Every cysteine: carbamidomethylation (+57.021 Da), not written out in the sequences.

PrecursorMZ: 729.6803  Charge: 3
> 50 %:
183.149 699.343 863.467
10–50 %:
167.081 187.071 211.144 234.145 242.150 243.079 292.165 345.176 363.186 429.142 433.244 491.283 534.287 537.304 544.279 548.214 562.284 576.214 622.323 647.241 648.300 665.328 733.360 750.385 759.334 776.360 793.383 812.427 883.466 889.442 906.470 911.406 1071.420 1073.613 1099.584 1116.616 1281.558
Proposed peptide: YKLGSDCSCPILQMK(carb)ESK (confidence 90%)
Modified residues: carbamylation on K15
Molecular formula: C91H151N25O31S3
Calculated mass: 2186.0170 Da
Error: +0.9 ppm
Intensity explained: 33%
From protein: Uncharacterized protein (DPMN_108189, A0A9D4QKP6)
Residues: 921-938
Taxon: Dreissena polymorpha
Neutral mass: 2186.019 Da
Residues the ladder does not order: Y1-K2, L3-C9, P10-I11, S17-K18
Peak identities:
* 1071.420 = b(9)
* 906.470 = y(7)
* 793.383 = y(6)
* 234.145 = y(2)
* 665.328 = y(5)
* 292.165 = b(2)
* 889.442 = y(7)-NH3
* 345.176 = y(3)-H2O
* 776.360 = y(6)-NH3
* 1116.616 = y(9)
* 1099.584 = y(9)-NH3
* 363.186 = y(3)
* 534.287 = y(4)
* 1281.558 = b(11)
* 648.300 = y(5)-NH3

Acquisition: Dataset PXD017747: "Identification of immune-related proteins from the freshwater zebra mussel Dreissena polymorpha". Biological source: Dreissena polymorpha. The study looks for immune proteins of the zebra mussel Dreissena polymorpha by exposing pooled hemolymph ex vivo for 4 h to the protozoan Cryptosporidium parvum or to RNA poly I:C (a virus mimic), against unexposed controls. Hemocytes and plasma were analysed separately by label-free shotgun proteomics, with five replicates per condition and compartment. Protease used: trypsin. Instrument used: Q Exactive HF.